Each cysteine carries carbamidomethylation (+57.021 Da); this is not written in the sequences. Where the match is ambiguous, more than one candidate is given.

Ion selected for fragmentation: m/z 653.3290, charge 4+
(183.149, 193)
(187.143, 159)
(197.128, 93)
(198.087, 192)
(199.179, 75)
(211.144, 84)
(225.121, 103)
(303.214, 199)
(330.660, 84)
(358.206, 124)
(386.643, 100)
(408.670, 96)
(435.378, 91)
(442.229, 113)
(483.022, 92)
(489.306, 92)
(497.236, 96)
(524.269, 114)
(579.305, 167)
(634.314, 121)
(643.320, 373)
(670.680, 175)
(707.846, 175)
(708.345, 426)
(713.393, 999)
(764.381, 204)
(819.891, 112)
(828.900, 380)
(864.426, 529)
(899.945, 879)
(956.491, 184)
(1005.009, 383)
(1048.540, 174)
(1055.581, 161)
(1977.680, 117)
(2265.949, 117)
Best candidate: GSAGLESPIAAELEEGEEKPSPEKR - strong, 90%
Modified residues: none; Theoretical neutral mass: 2609.2821 Da; Precursor error: +1.9 ppm; Intensity explained: 69%; Bonds covered: 11 of 24; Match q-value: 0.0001
Fragment assignments: PI-28 internal 183.149 | b3-18 198.087 | PI internal 211.144 | y2 303.214 | EKPS internal 442.229 | b6-18 497.236 | y11-18(2+) 634.314 | y11(2+) 643.320 | y12(2+) 707.846 | y6 713.393 | y13(2+) 764.381 | y14-18(2+) 819.891 | y14(2+) 828.900 | y15(2+) 864.426 | y16(2+) 899.945 | y17(2+) 956.491 | y18(2+) 1005.009 | y19(2+) 1048.540

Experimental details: The sample derives from Toxoplasma gondii GT1. The protease used was trypsin. Instrument for these spectra: Q Exactive Plus.